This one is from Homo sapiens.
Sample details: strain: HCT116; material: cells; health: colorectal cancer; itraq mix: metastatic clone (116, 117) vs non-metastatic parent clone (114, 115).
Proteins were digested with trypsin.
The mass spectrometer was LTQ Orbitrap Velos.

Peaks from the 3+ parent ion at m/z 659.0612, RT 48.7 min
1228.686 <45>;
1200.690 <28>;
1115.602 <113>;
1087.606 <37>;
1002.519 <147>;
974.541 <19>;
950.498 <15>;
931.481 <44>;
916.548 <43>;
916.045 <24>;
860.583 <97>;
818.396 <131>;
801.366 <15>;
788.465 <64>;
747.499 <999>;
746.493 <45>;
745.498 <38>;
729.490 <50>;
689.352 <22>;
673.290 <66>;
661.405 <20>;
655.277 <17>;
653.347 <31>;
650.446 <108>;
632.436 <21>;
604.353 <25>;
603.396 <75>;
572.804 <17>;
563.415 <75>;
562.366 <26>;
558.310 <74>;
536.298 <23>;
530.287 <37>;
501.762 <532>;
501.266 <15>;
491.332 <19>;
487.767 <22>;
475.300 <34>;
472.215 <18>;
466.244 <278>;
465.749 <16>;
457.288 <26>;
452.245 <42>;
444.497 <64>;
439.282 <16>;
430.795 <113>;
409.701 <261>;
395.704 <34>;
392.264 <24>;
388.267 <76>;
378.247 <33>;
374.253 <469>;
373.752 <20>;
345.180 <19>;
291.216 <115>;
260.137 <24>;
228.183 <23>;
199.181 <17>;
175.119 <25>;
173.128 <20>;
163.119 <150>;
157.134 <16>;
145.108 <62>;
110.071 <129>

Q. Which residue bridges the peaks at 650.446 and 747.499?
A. With a residue mass of 97.053, proline (P) matches the gap of 97.053.

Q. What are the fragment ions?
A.
291.216 → y1 +K(+144.10)
563.415 → y2 +K(+144.10)
650.446 → y3 +S
747.499 → y4 +P
374.253 → y4++
860.583 → y5 +I
430.795 → y5++
689.352 → b4
345.180 → b4++
818.396 → b5 +E
409.701 → b5++
931.481 → b6 +I
466.244 → b6++
1002.519 → b7 +A
501.762 → b7++
1115.602 → b8 +I
558.310 → b8++
1228.686 → b9 +I
632.436 → y3-H2O
729.490 → y4-H2O
801.366 → b5-NH3
1087.606 → a8
1200.690 → a9
439.282 → PSK(+144.10)-H2O internal
457.288 → PSK(+144.10) internal
145.108 → intact tag

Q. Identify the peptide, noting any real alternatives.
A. (+144.10)-RVC(+57.02)EEIAIIPSK(+144.10)K(+144.10) (high, 99%)

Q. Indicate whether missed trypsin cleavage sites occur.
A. 2 (after R1 and K12).

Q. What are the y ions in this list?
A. y1, y2, y3, y4 and y5.